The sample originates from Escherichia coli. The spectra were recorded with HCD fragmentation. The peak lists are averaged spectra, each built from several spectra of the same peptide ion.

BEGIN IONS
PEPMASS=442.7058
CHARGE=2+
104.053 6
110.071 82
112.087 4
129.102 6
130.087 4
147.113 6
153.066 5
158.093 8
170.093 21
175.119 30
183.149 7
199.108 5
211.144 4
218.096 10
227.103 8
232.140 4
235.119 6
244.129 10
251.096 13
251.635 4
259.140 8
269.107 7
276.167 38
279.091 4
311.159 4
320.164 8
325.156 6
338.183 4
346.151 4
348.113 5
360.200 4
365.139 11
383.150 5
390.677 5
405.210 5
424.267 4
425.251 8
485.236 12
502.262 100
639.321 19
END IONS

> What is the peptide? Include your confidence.
NMHPETR
Probability correct: 0.99

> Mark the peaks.
y1: 175.119
y2: 276.167
y3: 405.210
y4: 502.262
y4^2: 251.635
y5: 639.321
y5^2: 320.164
b3: 383.150
y1-NH3: 158.093
y2-NH3: 259.140
y4-NH3: 485.236
y5-H2O^2: 311.159
b3-H2O: 365.139
a2: 218.096
internal-PE-CO: 199.108
internal-PE: 227.103
internal-HP: 235.119
internal-MH: 269.107
M immonium: 104.053
H immonium: 110.071
R-NH3 immonium: 112.087

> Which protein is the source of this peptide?
Murein DD-endopeptidase MepS/Murein LD-carboxypeptidase (mepS, P0AFV4), residues 35 to 41.